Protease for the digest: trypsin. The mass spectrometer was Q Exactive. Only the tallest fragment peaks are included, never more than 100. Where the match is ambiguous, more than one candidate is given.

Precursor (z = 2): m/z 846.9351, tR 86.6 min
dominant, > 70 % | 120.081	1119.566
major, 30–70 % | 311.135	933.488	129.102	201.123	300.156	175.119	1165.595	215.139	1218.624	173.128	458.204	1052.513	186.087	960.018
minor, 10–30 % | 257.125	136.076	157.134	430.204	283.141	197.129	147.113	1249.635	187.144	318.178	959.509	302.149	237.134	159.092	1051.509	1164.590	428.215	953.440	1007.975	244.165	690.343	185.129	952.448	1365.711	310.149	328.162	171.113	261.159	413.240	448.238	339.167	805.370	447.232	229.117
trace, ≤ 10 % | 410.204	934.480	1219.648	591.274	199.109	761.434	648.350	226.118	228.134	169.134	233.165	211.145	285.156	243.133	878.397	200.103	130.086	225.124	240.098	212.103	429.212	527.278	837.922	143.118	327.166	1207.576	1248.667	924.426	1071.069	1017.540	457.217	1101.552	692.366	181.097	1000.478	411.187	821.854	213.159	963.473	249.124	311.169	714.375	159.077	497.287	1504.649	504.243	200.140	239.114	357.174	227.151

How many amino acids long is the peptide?
The peptide has 16 residues.

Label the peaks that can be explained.
| m/z | ion |
|---|---|
| 147.113 | y1 +K |
| 448.238 | y4 +ETA |
| 648.350 | y6 +SL |
| 761.434 | y7 +I |
| 933.488 | y9 +GD |
| 1119.566 | y10 +W |
| 1218.624 | y11 +V |
| 1365.711 | y12 +F |
| 186.087 | b2 +QG |
| 257.125 | b3 +A |
| 328.162 | b4 +A |
| 129.102 | y1-H2O |
| 130.086 | y1-NH3 |
| 200.140 | y2-H2O |
| 201.123 | y2-NH3 |
| 1101.552 | y10-H2O |
| 239.114 | b3-H2O |
| 240.098 | b3-NH3 |
| 310.149 | b4-H2O |
| 311.135 | b4-NH3 |
| 457.217 | b5-H2O |
| 458.204 | b5-NH3 |
| 837.922 | prec-H2O^2 |
| 200.103 | int. GAA |
| 318.178 | int. AFV |
| 120.081 | imm(F) |
| 159.092 | imm(W) |

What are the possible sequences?
QGAAFVWGDISLETAK (very strong, 99%)

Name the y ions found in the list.
y1, y4, y6, y7, y9, y10, y11 and y12.

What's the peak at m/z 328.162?
The signal at m/z 328.162 is annotated b4: the first 4 residues (QGAA), charge 1+.

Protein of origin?
Kinesin (MXAN_3009, Q1D805), residues 206 to 221.

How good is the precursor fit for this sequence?
We calculate m/z 846.9332, so the error is +2.2 ppm.